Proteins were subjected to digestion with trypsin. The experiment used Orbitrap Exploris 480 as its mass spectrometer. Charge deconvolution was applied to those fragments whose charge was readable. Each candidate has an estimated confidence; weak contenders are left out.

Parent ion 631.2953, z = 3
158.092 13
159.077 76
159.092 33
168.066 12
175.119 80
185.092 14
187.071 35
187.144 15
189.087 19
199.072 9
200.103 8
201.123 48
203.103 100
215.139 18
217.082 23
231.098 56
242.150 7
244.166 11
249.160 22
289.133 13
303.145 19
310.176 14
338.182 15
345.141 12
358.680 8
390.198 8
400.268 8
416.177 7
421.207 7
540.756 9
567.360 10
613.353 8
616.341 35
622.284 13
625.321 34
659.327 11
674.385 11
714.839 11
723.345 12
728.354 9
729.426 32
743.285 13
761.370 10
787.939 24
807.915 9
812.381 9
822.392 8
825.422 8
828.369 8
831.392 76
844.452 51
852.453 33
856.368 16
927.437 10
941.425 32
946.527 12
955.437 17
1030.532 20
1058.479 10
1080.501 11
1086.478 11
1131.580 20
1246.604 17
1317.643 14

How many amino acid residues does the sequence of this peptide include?
16 residues in total.

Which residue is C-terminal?
It is lysine (K).

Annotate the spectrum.
244.166 (y2), 400.268 (y3), 616.341 (y5), 729.426 (y6), 844.452 (y7), 1030.532 (y8), 1131.580 (y9), 1246.604 (y10), 1317.643 (y11), 659.327 (y11²⁺), 831.392 (y14²⁺), 231.098 (b2), 714.839 (y12-NH3²⁺), 822.392 (y14-H2O²⁺), 743.285 (b7-H2O), 203.103 (a2), 345.141 (int(SEQ)), 416.177 (int(SEQA)), 159.092 (imm(W))

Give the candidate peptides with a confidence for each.
  TESEQADTWDLSERPK, 0.99

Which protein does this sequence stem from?
Nibrin (NBN, O60934), residues 367 to 382.

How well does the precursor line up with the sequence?
The expected m/z is 631.2938, making the error +2.4 ppm.

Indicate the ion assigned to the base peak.
Identity of m/z 203.103: a2 - the first 2 residues (TE), charge 1+, minus CO.